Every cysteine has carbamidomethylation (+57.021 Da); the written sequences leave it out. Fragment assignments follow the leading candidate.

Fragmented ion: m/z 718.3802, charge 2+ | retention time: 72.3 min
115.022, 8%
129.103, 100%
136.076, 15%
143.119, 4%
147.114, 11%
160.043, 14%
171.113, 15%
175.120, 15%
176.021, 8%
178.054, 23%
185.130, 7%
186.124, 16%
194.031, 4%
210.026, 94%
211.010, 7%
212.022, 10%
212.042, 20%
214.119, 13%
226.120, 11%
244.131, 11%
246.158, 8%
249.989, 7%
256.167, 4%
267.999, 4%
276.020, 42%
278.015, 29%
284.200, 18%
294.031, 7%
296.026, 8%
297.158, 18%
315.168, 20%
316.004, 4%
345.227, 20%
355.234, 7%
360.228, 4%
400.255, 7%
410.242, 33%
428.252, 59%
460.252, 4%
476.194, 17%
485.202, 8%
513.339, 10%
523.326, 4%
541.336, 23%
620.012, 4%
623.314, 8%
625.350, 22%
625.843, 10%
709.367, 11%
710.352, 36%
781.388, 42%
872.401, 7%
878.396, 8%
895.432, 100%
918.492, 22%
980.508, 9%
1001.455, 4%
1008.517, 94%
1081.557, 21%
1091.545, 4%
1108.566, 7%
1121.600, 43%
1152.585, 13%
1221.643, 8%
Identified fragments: 175.12 y1 +R; 246.16 y2 +A; 345.23 y3 +V; 460.25 y4 +D; 623.31 y5 +Y; 710.35 y6 +S; 781.39 y7 +A; 895.43 y8 +N; 1008.52 y9 +L; 1121.60 y10 +L; 625.35 y11 2+ +K; 315.17 b3 +ADK; 428.25 b4 +L; 541.34 b5 +L; 1091.55 b10; 297.16 b3-H2O; 410.24 b4-H2O; 523.33 b5-H2O; 400.26 a4; 513.34 a5; 143.12 internal VA-CO; 171.11 internal VA; 244.13 internal DK; 136.08 Imm-Y
Top hit: ADKLLNASYDVAR
Match confidence: 99%
Modifications: none; Molecular formula: C62H102N18O21; Calculated monoisotopic mass: 1434.7467 Da; Precursor error: -0.6 ppm; Intensity explained: 50%; Bonds covered: 11 of 12; Order not fixed by the main ion series: A1-D2

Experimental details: Proteins were digested with trypsin. MS used: Q Exactive.